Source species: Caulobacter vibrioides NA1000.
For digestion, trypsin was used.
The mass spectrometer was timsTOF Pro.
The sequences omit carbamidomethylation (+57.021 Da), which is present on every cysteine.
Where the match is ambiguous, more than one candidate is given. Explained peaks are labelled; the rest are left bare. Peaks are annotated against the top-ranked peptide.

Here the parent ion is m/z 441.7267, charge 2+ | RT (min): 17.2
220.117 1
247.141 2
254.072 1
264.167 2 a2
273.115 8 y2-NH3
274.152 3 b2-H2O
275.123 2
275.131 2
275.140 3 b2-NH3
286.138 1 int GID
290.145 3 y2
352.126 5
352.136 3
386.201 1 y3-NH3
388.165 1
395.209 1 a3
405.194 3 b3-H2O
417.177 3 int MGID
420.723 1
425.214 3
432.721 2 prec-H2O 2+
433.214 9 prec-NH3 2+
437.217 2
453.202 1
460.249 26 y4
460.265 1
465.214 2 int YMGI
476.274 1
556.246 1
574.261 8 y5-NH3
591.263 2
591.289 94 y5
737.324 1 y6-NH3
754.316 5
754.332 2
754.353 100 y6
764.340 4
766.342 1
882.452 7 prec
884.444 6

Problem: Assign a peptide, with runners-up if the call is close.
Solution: KYMGIDR [confident, 99%]

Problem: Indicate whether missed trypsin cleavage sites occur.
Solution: The count is 1, after K1.

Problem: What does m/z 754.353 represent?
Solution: m/z 754.353 = y6; the last 6 residues (YMGIDR), charge 1+.